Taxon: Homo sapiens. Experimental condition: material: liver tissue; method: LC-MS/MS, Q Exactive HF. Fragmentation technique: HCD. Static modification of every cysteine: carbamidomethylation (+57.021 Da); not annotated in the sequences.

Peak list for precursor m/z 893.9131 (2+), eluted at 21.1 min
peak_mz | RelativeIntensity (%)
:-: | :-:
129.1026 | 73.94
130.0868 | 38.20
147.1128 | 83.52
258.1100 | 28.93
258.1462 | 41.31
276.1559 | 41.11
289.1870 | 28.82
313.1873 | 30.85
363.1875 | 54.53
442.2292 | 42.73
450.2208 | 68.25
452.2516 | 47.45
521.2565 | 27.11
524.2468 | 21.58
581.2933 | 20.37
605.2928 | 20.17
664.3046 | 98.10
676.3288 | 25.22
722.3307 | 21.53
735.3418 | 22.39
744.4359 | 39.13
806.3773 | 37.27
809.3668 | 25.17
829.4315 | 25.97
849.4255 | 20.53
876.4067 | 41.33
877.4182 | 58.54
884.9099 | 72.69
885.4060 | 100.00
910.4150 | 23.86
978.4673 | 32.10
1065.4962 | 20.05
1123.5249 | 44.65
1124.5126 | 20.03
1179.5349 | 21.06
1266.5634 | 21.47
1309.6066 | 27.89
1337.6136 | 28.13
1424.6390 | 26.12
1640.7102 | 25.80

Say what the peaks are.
{"y1-H2O": 129.10, "y1-NH3": 130.09, "y1": 147.11, "internal-DAA": 258.11, "y2-H2O": 258.15, "y2": 276.16, "y3": 363.19, "y4": 450.22, "y5": 521.26, "b11-H2O 2+": 524.25, "b6": 664.30, "y8": 722.33, "b7": 735.34, "b8": 806.38, "y9": 809.37, "a9": 849.43, "b9": 877.42, "precursor-H2O 2+": 884.91, "precursor-NH3 2+": 885.41, "y10": 910.42, "b10": 978.47, "b11": 1065.50, "y13": 1123.52, "b13": 1179.53, "b14": 1266.56, "a15": 1309.61, "b15": 1337.61, "b16": 1424.64, "b18": 1640.71}

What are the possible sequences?
RGTSFDAAATSGGSASSEK (prob. 0.99)

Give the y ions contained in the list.
y1, y2, y3, y4, y5, y8, y9, y10 and y13.

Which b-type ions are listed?
b6, b7, b8, b9, b10, b11, b13, b14, b15, b16 and b18.